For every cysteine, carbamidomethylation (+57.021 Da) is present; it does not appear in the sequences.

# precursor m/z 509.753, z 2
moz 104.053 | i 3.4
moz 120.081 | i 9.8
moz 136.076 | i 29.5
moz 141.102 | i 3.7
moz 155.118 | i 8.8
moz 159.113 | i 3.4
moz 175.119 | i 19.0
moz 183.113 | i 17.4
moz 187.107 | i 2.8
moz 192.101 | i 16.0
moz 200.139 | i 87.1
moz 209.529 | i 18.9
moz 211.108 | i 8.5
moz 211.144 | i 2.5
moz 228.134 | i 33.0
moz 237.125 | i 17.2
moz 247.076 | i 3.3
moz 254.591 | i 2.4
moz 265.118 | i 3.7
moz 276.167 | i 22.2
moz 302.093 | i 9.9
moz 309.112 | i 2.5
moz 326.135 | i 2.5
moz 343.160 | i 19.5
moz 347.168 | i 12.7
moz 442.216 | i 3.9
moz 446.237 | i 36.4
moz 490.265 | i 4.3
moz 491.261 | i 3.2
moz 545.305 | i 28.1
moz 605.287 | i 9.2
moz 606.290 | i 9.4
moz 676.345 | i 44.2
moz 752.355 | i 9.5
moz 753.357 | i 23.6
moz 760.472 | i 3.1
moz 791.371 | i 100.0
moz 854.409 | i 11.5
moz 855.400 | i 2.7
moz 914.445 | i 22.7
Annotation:
y1 +R: 175.119
y3 +GD: 347.168
y4 +V: 446.237
y5 +V: 545.305
y6 +M: 676.345
y7 +D: 791.371
b2 +NL: 228.134
b3 +D: 343.160
b2-NH3: 211.108
b3-NH3: 326.135
a2: 200.139
internal DM: 247.076
immonium M: 104.053
Putative peptide: NLDMVVGDR
Estimated probability: 0.99
Alternative assignments: none close
Cleavages seen: 6 of 8
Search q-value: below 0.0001
Protein: Glycosyl transferase (BSQ49_04035, A0A3S6QN93)
Organism: Liquorilactobacillus hordei
Stretches of unproven order: N1-L2, G7-D8

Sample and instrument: Sample details: organism: Liquorilactobacillus hordei; strain: TMW 1.1822; material: whole culture cells; treatment: none (single culture); time: 10 hour; medium: water kefir medium. Proteolytic enzyme: trypsin. Which instrument and fragmentation? Q Exactive HF and HCD.